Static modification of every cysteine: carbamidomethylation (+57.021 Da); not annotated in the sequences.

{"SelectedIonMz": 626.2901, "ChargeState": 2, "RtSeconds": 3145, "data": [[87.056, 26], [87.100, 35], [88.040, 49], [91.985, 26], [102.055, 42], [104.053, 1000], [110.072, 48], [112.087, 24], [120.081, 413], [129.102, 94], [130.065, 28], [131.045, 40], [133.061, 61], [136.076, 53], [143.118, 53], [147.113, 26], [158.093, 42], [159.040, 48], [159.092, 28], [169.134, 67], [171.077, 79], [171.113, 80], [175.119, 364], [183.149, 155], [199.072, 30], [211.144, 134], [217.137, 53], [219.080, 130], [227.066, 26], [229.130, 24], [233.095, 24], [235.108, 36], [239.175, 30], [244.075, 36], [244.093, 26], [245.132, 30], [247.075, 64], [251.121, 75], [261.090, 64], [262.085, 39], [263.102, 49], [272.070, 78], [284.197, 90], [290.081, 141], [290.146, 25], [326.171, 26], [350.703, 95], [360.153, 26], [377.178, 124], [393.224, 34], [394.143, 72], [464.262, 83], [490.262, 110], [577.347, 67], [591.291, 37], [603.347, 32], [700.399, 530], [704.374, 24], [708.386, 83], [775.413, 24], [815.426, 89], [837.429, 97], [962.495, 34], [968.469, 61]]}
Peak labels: y1 175.119, y2 290.146, y3 377.178, y4 490.262, y5 603.347, y6 700.399, y6^2 350.703, y7 815.426, y8 962.495, b1 159.040, b2 290.081, y1-17 158.093, y3-17 360.153, b2-18 272.070, a1 131.045, a2 262.085, internal PI-28 183.149, internal PI 211.144, internal FD-28 235.108, internal FD 263.102, internal DPI 326.171, internal MFD 394.143, imm. D 88.040, imm. M 104.053, imm. R-17 112.087, imm. F 120.081
Matches:
  (carb)-DMFDPIISDR, 85%
  another sequence or form, 15%
PTMs: carbamylation on the N-terminus | Molecular formula: C53H82N14O19S | Precursor error: +4.4 ppm | Bonds covered: 9 of 9

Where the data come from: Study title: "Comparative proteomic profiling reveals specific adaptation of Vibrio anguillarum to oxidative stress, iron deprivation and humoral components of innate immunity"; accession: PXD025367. Conditions of this sample: organism: Vibrio anguillarum. Digestion enzyme: trypsin. Setup: Q Exactive, HCD.